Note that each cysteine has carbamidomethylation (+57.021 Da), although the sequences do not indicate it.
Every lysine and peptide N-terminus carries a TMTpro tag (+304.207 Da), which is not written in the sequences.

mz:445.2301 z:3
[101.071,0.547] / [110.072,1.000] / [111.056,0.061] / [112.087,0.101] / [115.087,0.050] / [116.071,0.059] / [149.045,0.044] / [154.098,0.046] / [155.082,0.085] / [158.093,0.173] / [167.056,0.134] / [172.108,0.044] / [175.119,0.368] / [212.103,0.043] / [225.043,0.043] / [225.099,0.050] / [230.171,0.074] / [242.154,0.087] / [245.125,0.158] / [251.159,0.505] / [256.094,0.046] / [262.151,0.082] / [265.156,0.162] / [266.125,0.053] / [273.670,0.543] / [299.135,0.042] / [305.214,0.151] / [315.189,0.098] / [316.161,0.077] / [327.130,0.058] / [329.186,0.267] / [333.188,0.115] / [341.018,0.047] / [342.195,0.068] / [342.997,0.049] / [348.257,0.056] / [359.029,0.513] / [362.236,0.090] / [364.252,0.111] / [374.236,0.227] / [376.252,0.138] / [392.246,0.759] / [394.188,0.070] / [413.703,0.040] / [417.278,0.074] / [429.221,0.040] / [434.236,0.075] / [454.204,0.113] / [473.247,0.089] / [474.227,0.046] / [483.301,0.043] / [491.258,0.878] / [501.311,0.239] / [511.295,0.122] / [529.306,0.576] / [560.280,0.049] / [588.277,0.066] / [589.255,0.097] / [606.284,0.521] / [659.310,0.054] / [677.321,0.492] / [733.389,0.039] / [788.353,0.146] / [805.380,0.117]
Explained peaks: 175.119 y1+; 262.151 y2+; 333.188 y3+; 434.236 y4+; 491.258 y5+; 606.284 y6+; 677.321 y7+; 805.380 y8+; 392.246 b1+; 529.306 b2+; 265.156 b2++; 329.186 b3++; 158.093 y1-NH3+; 245.125 y2-NH3+; 316.161 y3-NH3+; 473.247 y5-H2O+; 474.227 y5-NH3+; 588.277 y6-H2O+; 589.255 y6-NH3+; 659.310 y7-H2O+; 788.353 y8-NH3+; 394.188 y8-H2O++; 511.295 b2-H2O+; 413.703 b5-NH3++; 364.252 a1+; 501.311 a2+; 266.125 internal HQ; 101.071 immonium Q; 110.072 immonium H; 112.087 immonium R-NH3; 305.214 tag ion
Best candidate: SHQAN[Deamidated]GTASR
P(correct): 99%
Mods: deamidation on N5; Elemental formula: C47[13C]7H89N17[15N]2O20; Calculated monoisotopic mass: 1332.6707 Da; Explained intensity: 68%; Precursor neutral mass: 1332.668 Da

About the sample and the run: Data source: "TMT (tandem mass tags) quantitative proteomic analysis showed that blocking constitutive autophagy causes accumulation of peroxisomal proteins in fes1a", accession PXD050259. The biological material was derived from Arabidopsis thaliana. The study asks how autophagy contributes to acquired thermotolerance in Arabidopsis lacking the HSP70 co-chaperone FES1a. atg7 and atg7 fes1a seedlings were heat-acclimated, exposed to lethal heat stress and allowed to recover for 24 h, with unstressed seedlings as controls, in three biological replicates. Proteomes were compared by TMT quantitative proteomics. The peptides come from proteins digested with trypsin. Tandem mass spectra were obtained on Q Exactive HF by means of HCD fragmentation.